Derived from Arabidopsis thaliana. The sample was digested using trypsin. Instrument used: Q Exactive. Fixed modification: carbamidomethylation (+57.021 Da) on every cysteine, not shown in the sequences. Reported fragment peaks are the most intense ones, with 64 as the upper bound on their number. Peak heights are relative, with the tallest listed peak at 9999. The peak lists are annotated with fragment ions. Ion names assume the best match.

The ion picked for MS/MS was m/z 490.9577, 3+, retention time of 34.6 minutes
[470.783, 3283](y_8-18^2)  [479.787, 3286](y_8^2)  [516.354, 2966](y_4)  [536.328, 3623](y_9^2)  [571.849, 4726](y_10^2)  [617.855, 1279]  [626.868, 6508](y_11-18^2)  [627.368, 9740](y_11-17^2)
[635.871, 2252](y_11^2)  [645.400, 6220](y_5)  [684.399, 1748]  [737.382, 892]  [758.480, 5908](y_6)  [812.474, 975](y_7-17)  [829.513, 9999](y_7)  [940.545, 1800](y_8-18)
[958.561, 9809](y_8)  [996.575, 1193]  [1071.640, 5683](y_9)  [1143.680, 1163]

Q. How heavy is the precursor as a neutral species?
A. 1469.851 Da, which is the difference m/z − 1.00728 multiplied by 3.

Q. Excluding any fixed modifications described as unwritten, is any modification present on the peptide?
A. No, none.

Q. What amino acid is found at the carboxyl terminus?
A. Lysine, written K.

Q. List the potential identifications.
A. {"SLQALEAIEKLQK": "99%"}

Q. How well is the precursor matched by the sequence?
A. The computed m/z is 490.9557; the error is therefore +4.0 ppm.

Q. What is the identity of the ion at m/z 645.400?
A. The signal at m/z 645.400 is annotated y_5: the last 5 residues (EKLQK), charge 1+.

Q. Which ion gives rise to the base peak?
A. The signal at m/z 829.513 corresponds to y_7, namely the last 7 residues (AIEKLQK), charge 1+.